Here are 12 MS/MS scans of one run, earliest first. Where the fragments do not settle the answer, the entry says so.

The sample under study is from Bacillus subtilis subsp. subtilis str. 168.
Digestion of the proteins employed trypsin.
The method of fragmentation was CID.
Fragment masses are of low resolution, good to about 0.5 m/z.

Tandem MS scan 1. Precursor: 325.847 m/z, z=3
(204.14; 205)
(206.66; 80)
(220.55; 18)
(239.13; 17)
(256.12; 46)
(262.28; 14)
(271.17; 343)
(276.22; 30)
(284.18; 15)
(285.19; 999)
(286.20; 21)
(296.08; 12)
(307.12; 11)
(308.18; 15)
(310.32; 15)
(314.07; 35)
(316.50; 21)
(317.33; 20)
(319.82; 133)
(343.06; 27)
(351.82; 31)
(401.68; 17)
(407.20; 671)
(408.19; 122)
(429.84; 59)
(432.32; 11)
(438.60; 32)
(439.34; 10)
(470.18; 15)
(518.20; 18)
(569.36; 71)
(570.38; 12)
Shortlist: unidentified
Neutral mass: 974.519 Da

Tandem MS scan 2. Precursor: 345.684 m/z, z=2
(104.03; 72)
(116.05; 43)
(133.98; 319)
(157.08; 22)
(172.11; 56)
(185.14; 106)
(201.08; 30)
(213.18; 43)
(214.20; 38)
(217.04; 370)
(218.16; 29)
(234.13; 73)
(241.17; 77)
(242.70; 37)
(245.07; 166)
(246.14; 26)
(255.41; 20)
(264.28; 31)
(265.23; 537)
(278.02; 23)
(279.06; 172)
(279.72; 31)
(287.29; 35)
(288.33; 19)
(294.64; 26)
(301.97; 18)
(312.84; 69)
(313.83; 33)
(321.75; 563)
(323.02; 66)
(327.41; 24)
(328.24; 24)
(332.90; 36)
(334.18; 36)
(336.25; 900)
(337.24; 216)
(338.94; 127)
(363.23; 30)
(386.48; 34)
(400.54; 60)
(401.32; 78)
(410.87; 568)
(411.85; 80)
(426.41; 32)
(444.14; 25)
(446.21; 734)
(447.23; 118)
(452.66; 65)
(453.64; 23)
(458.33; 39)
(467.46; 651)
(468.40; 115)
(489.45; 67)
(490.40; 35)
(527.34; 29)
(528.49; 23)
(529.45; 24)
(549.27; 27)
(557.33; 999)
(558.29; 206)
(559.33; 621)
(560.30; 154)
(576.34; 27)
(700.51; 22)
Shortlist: no reliable match
Neutral mass: 689.353 Da

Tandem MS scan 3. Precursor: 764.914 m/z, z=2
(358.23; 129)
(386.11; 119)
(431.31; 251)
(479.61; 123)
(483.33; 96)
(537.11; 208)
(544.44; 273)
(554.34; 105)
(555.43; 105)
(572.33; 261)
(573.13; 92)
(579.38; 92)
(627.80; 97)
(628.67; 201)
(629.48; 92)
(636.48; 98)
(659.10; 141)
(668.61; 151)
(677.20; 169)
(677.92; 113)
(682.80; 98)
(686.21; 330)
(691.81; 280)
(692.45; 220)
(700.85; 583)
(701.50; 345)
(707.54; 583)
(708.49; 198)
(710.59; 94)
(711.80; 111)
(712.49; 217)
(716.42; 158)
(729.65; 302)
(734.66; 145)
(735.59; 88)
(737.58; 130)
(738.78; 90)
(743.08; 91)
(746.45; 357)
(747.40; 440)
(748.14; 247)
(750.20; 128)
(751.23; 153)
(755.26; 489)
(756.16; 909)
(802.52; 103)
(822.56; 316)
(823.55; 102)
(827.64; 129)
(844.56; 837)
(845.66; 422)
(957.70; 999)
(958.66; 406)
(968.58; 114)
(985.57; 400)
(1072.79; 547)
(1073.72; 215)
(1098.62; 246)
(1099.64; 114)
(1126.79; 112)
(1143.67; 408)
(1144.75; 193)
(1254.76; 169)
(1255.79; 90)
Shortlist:
* ASNLADIHYIRQK, very high, 99%
Neutral mass: 1527.813 Da
Peak identities: 431.31 = y3 | 544.44 = y4 | 707.54 = y5 | 844.56 = y6 | 957.70 = y7 | 479.61 = y7^2 | 1072.79 = y8 | 537.11 = y8^2 | 1143.67 = y9 | 686.21 = y11^2 | 729.65 = y12^2 | 572.33 = b6 | 822.56 = b8 | 985.57 = b9 | 1098.62 = b10 | 1254.76 = b11 | 554.34 = b6-H2O | 968.58 = b9-NH3 | 358.23 = a4 | 756.16 = precursor-H2O^2 | 573.13 = b6 13C | 708.49 = y5 13C | 823.55 = b8 13C | 845.66 = y6 13C | 958.66 = y7 13C | 1073.72 = y8 13C | 1099.64 = b10 13C | 1144.75 = y9 13C | 1255.79 = b11 13C

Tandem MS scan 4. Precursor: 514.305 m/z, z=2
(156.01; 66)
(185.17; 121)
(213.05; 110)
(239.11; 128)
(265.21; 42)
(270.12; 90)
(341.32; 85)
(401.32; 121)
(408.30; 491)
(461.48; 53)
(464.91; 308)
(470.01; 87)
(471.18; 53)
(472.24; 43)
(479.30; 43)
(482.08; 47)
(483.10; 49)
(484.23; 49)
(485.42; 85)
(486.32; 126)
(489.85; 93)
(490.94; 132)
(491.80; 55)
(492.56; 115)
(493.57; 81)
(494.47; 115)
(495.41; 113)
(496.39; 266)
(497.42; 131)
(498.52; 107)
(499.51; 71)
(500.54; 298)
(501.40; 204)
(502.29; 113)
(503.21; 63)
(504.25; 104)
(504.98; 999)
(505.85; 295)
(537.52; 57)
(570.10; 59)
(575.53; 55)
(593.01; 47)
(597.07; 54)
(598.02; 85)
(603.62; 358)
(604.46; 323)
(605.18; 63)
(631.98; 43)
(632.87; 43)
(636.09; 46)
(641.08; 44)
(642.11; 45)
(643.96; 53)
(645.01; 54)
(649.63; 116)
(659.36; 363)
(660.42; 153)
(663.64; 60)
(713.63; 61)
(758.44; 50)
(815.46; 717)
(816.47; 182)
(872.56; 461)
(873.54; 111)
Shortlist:
* VIGVFRTVH, moderate, 80%
* other, very low, 20%
Neutral mass: 1026.595 Da
Peak identities: 156.01 = y1 | 659.36 = y5 | 758.44 = y6 | 815.46 = y7 | 408.30 = y7^2 | 464.91 = y8^2 | 213.05 = b2 | 270.12 = b3 | 872.56 = b8 | 185.17 = a2 | 504.98 = precursor-H2O^2 | 660.42 = y5 13C | 816.47 = y7 13C | 873.54 = b8 13C

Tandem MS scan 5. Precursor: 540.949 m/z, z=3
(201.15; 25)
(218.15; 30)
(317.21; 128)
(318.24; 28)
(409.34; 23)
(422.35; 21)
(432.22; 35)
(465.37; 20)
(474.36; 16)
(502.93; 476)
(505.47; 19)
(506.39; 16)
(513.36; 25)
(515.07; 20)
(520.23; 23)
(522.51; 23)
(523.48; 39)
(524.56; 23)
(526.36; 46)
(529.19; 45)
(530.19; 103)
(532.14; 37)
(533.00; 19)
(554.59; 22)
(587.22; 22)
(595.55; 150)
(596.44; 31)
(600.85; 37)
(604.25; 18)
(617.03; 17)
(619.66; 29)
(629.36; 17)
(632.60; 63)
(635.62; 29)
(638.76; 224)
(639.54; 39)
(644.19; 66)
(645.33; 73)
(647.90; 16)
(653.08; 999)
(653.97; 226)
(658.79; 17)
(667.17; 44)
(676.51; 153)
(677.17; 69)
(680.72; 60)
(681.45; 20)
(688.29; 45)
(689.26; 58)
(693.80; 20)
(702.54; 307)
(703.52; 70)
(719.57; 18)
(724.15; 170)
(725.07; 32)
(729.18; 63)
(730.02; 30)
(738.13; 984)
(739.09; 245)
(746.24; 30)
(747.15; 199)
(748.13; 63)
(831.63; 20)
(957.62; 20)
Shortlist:
* DLERGFISRDDVAK, high, 90%
Neutral mass: 1619.825 Da
Peak identities: 218.15 = y2 | 317.21 = y3 | 432.22 = y4 | 502.93 = y13^3 | 595.55 = b10^2 | 653.08 = b11^2 | 702.54 = b12^2 | 738.13 = b13^2 | 530.19 = y5-NH3

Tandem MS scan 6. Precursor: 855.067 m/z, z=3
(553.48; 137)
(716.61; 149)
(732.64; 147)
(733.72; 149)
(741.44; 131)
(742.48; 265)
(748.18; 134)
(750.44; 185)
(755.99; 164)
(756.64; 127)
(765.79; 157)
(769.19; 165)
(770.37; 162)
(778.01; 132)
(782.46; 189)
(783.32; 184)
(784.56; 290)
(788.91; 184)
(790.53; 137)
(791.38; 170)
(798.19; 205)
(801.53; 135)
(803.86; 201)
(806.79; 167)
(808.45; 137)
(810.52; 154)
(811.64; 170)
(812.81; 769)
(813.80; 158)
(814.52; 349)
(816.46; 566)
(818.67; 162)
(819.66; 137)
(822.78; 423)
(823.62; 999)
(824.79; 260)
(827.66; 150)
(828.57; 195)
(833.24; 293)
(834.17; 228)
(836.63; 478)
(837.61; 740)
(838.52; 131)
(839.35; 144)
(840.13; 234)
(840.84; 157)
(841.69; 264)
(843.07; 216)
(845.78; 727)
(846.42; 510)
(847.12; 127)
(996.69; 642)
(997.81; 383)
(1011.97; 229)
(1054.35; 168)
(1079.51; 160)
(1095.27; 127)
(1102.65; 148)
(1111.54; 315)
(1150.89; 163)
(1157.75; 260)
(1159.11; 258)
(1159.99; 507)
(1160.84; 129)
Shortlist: unidentified
Neutral mass: 2562.179 Da

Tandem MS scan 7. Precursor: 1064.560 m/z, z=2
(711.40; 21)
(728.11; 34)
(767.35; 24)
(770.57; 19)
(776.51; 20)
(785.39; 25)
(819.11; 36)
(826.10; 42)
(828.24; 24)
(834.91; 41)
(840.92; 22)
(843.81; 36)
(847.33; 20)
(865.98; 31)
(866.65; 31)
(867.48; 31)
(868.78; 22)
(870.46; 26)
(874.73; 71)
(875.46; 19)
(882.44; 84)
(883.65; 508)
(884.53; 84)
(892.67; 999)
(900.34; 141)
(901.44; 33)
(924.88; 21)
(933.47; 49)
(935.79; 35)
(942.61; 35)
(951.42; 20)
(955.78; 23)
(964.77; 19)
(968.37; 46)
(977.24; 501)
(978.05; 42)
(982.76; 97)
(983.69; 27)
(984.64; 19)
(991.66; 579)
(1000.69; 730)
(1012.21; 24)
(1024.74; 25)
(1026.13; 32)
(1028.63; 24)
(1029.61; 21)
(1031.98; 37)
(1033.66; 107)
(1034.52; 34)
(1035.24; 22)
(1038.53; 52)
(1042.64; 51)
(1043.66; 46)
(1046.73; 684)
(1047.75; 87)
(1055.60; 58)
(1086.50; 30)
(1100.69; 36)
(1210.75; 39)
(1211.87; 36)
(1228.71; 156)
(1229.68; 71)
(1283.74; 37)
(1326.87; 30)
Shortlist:
* EANVSFHDRLREITDVVK, moderate, 75%
* other, very low, 25%
Neutral mass: 2127.105 Da
Peak identities: 1228.71 = y10 | 900.34 = b8 | 892.67 = b15^2 | 991.66 = b17^2 | 1210.75 = y10-H2O | 767.35 = b7-H2O | 882.44 = b8-H2O | 1038.53 = b9-H2O | 901.44 = b8 13C | 1211.87 = y10-H2O 13C | 1229.68 = y10 13C

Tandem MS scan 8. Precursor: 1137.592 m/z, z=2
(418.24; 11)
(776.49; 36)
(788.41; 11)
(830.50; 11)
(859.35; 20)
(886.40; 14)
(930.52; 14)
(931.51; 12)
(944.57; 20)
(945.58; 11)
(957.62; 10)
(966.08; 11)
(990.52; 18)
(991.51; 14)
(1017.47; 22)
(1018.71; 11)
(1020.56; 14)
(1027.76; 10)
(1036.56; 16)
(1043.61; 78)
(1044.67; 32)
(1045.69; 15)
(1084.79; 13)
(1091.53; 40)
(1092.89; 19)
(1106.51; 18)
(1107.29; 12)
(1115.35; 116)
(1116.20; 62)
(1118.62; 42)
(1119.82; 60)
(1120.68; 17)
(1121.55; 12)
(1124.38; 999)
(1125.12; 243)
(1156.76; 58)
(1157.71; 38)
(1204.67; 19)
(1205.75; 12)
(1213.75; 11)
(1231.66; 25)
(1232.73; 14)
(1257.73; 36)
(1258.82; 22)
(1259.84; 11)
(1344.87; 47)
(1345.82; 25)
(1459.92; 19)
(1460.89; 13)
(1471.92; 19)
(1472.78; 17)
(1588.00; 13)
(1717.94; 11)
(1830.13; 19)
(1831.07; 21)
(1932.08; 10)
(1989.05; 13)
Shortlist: unidentified
Neutral mass: 2273.169 Da

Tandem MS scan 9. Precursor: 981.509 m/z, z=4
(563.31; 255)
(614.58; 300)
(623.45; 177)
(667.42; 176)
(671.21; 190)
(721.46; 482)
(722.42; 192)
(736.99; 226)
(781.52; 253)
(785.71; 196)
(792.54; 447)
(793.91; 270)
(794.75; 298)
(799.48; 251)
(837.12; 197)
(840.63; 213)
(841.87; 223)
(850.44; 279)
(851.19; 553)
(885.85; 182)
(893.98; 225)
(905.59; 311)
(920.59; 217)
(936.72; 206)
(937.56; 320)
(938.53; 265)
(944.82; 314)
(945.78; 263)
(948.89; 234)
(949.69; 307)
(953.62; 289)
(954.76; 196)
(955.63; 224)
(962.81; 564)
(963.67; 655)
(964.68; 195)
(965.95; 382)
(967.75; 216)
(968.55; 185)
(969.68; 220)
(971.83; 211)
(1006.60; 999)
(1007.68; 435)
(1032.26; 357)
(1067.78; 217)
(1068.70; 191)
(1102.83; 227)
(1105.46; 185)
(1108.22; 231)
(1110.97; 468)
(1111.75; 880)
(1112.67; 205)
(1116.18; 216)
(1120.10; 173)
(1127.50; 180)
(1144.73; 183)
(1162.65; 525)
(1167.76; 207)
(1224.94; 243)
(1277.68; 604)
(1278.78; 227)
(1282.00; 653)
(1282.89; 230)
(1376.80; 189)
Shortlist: unidentified
Neutral mass: 3922.007 Da

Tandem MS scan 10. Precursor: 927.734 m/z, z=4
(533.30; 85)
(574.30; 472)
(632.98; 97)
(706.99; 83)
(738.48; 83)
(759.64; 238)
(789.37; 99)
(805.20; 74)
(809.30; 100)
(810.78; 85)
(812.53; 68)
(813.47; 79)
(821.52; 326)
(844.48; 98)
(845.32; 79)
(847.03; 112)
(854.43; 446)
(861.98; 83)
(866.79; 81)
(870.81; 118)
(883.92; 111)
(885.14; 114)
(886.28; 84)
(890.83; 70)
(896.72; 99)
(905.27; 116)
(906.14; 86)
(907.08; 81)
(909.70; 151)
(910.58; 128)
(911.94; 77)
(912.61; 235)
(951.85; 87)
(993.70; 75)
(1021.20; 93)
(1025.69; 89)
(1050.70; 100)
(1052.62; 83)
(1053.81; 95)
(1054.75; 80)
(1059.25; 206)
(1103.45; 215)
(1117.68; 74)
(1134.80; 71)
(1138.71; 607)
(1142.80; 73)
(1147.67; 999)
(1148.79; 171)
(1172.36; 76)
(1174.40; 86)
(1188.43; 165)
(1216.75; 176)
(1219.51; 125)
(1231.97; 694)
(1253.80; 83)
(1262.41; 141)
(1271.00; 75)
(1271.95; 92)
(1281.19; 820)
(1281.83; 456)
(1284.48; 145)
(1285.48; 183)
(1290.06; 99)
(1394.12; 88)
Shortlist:
* LLSGAEDALLRHGVDTNDIDVAWVPGAFEIPFAAK, high, 90%
Neutral mass: 3706.907 Da
Peak identities: 533.30 = y5 | 993.70 = y9 | 1050.70 = y10 | 1147.67 = y11 | 574.30 = y11^2 | 1216.75 = y23^2 | 1285.48 = y24^2 | 1053.81 = b20^2 | 1103.45 = b21^2 | 1231.97 = b23^2 | 821.52 = b23^3 | 1281.19 = b24^2 | 854.43 = b24^3 | 1394.12 = b27^2 | 1138.71 = y21^2 or b22^2 | 1148.79 = y11 13C

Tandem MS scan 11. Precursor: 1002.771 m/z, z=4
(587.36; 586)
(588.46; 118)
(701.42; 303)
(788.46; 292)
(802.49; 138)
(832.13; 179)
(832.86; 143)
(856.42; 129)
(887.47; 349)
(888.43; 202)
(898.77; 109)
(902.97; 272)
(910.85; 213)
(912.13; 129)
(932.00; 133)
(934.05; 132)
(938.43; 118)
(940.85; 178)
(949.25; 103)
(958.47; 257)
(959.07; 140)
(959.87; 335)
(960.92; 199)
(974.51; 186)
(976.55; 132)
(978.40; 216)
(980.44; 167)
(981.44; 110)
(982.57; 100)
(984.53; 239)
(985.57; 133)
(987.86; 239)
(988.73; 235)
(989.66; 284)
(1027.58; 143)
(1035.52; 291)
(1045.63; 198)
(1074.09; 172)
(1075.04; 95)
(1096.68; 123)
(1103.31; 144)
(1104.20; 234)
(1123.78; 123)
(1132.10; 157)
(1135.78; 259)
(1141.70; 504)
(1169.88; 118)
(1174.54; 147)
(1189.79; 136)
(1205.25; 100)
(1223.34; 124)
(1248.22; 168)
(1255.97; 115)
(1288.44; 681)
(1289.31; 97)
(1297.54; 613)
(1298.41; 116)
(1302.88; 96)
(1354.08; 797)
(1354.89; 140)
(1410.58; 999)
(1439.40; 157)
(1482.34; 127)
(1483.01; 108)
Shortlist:
* VEIGGGIRSENDVYEYLSAGVERVILGSSAVSNPPFVK, high, 90%
Neutral mass: 4007.055 Da
Peak identities: 587.36 = y5 | 701.42 = y6 | 788.46 = y7 | 887.47 = y8 | 958.47 = y9 | 1045.63 = y10 | 1169.88 = b22^2 | 1297.54 = b24^2 | 1354.08 = b25^2 | 1410.58 = b26^2 | 959.87 = b27^3 | 1482.34 = b28^2 | 1141.70 = b33^3 | 1288.44 = b24-H2O^2 or b37^3 | 588.46 = y5 13C | 888.43 = y8 13C

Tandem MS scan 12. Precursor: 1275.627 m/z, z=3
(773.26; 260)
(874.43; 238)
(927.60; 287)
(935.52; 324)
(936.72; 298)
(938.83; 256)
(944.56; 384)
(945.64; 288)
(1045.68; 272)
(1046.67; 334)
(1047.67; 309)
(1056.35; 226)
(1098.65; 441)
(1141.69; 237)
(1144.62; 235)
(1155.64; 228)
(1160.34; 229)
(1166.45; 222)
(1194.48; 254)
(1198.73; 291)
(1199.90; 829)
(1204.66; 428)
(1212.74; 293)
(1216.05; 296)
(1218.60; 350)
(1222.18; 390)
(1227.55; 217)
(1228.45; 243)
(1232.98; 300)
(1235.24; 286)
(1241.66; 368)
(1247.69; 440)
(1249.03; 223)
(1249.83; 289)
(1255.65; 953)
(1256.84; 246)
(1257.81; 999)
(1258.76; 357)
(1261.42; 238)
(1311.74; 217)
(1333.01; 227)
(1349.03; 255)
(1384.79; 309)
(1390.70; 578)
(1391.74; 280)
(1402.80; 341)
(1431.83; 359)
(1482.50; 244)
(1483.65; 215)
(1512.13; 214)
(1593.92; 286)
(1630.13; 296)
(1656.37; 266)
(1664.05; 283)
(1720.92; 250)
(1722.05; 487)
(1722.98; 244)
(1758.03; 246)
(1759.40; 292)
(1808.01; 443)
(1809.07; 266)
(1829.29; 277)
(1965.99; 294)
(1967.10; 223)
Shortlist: unknown
Neutral mass: 3823.859 Da